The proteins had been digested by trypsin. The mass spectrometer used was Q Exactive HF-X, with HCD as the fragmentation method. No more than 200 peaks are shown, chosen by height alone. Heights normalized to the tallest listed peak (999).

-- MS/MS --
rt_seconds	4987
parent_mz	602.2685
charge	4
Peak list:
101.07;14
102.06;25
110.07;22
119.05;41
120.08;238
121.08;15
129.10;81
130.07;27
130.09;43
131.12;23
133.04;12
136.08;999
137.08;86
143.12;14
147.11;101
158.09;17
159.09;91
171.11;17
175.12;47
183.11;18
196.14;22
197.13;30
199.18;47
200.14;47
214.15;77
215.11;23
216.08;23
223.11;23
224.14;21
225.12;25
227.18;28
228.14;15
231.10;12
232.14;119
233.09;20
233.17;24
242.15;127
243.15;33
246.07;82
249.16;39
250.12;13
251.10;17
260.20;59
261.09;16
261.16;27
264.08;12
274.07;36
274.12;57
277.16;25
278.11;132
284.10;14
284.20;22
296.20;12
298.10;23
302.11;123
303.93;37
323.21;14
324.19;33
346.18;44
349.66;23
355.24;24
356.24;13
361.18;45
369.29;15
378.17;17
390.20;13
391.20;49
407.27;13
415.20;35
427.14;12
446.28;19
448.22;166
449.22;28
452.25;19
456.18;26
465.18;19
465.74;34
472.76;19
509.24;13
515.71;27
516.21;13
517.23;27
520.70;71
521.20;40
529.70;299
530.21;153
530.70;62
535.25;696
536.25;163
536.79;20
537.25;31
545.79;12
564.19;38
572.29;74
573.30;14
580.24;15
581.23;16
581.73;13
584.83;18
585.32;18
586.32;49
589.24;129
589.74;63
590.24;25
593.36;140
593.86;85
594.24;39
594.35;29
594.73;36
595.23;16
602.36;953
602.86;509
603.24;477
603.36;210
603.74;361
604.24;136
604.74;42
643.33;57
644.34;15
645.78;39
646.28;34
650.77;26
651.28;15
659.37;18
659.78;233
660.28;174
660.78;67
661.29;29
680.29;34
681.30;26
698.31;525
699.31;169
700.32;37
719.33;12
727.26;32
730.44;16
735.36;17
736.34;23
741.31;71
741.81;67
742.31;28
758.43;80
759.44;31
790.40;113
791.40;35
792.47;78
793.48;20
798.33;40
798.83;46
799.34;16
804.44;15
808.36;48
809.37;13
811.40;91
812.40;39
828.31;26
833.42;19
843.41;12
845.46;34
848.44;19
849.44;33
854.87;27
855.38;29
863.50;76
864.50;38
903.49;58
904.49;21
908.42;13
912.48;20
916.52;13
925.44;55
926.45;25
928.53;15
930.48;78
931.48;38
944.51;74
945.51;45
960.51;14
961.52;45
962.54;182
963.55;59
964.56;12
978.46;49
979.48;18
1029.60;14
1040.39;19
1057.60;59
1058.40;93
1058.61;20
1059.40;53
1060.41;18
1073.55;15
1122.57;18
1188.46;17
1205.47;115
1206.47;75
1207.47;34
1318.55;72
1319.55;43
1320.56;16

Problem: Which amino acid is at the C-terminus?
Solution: Arginine [R].

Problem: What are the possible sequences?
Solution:
1) C[Carbamidomethyl]HEHYTTEFLYNLYSSEGR [0.99]

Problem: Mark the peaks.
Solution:
175.12,y1
232.14,y2
361.18,y3
448.22,y4
535.25,y5
698.31,y6
349.66,y6^2
811.40,y7
925.44,y8
298.10,b2
427.14,b3
564.19,b4
727.26,b5
828.31,b6
465.18,b7^2
1058.40,b8
529.70,b8^2
1205.47,b9
1318.55,b10
659.78,b10^2
741.31,b11^2
798.33,b12^2
854.87,b13^2
158.09,y1-NH3
215.11,y2-NH3
517.23,y5-H2O
908.42,y8-NH3
456.18,b7-H2O^2
1040.39,b8-H2O
520.70,b8-H2O^2
594.24,b9-H2O^2
650.77,b10-H2O^2
133.04,a1
200.14,internal-NL-CO
223.11,internal-YS-CO
228.14,internal-NL
231.10,internal-TE
233.09,internal-YS-H2O
233.17,internal-FL-CO
249.16,internal-LY-CO
250.12,internal-YN-CO
251.10,internal-YS
261.16,internal-FL
277.16,internal-LY
278.11,internal-YN
378.17,internal-TEF
390.20,internal-EFL
391.20,internal-LYN
102.06,Imm-E
110.07,Imm-H
120.08,Imm-F
136.08,Imm-Y
121.08,Imm-F isotope
137.08,Imm-Y isotope
449.22,y4 isotope
530.21,b8^2 isotope
530.70,b8^2 2nd isotope
536.25,y5 isotope
537.25,y5 2nd isotope
594.73,b9-H2O^2 isotope
595.23,b9-H2O^2 2nd isotope
651.28,b10-H2O^2 isotope
660.28,b10^2 isotope
660.78,b10^2 2nd isotope
661.29,b10^2 3rd isotope
699.31,y6 isotope
700.32,y6 2nd isotope
741.81,b11^2 isotope
798.83,b12^2 isotope
799.34,b12^2 2nd isotope
812.40,y7 isotope
855.38,b13^2 isotope
926.45,y8 isotope
1059.40,b8 isotope
1206.47,b9 isotope
1207.47,b9 2nd isotope
1319.55,b10 isotope
1320.56,b10 2nd isotope
Another precursor seems to contribute: QIVAGTNLFIK [z=2] - y1 147.11, b2 242.15, y2 260.20, y3 407.27, y7 792.47, y8 863.50, b10 1057.60